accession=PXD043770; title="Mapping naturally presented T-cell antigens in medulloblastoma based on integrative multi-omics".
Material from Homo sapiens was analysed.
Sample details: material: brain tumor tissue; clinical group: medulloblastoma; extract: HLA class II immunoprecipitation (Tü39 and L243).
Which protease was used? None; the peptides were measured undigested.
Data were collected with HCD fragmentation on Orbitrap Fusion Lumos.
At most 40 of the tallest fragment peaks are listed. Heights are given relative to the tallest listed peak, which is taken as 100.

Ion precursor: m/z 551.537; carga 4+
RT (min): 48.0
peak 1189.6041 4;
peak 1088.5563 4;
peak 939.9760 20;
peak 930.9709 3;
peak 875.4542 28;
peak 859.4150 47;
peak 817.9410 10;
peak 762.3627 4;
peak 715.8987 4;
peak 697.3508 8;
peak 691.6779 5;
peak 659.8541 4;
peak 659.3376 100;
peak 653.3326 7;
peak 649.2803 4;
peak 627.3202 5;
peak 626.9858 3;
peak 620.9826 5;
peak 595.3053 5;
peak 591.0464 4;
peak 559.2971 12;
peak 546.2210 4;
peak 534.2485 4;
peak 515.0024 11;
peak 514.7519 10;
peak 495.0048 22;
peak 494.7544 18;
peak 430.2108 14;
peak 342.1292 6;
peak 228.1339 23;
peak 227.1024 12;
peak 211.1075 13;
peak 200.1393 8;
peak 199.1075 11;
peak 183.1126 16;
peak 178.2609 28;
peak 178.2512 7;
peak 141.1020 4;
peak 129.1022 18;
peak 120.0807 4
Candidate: INPEDGFIKTTKPLDREET (high, 99%)
Elemental formula: C96H155N25O34; Calculated mass: 2202.1168 Da; Explained intensity: 75%; Organism: Homo sapiens; Neutral mass: 2202.119 Da; Residues the ladder does not order: G6-F7, I8-K9, T11-K12, R16-T19
Assigned peaks: 659.3376 is y17+++, 859.4150 is y7+, 875.4542 is y15++, 228.1339 is b2+, 495.0048 is y17++++ M+1, 939.9760 is y16++, 494.7544 is y17++++, 430.2108 is y7++, 211.1075 is b2-NH3+, 227.1024 is int. PE, 199.1075 is int. PE-CO, 817.9410 is y14++, 200.1393 is a2+, 697.3508 is y18+++, 342.1292 is int. PED, 595.3053 is y10++, 627.3202 is y16+++ M+1, 1189.6041 is y10+, 534.2485 is y4+, 762.3627 is y6+, 546.2210 is int. PEDGF, 120.0807 is F immonium, 715.8987 is y12++, 1088.5563 is y9+, 649.2803 is y5+, 626.9858 is y16+++, 930.9709 is y16-H2O++